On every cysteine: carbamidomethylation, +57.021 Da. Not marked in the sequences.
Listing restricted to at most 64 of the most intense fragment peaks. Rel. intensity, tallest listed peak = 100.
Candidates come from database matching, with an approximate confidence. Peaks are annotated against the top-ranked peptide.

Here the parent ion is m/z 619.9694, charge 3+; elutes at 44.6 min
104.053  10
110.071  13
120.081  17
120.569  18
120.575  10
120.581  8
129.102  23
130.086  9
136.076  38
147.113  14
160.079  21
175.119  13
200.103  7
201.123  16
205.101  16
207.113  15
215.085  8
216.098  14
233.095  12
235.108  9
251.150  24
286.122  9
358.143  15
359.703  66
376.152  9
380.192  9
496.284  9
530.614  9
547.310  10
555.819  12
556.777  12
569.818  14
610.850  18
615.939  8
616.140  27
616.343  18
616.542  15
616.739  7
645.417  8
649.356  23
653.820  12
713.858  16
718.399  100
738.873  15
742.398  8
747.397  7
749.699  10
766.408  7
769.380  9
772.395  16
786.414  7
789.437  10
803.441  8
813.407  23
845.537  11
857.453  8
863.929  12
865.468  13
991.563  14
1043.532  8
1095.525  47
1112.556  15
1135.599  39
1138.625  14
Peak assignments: 147.113 [y1]; 649.356 [y5]; 786.414 [y6]; 857.453 [y7]; 1043.532 [y8]; 1112.556 [y9]; 556.777 [y9++]; 713.858 [y12++]; 813.407 [y14++]; 863.929 [y15++]; 233.095 [b2]; 129.102 [y1-H2O]; 130.086 [y1-NH3]; 769.380 [y6-NH3]; 1095.525 [y9-NH3]; 215.085 [b2-H2O]; 286.122 [b3-H2O]; 205.101 [a2]; 104.053 [immonium M]; 110.071 [immonium H]; 136.076 [immonium Y]
Proposed peptide: MTAQSQVS(-h2o)WAHPEYIK
Estimated probability: 90%
Mods: dehydration on S8
Chemical formula: C84H124N22O24S
Theoretical neutral mass: 1856.8880 Da
Precursor error: -0.9 ppm
Intensity explained: 32%
Cleavages seen: 9 of 15
Protein: Zinc finger protein sdc-3 (sdc-3, P34706)
Position in protein: 1964-1979
Species: Caenorhabditis elegans

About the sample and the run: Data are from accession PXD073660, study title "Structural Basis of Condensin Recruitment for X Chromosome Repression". Origin (species): Caenorhabditis elegans. The sample: treatment: BS3 cross-linking; dose: 0.5 mM BS3; extract: in-gel trypsin digest of cross-linked bands. The proteins underwent trypsin digestion. Instrument for these spectra: Orbitrap Ascend.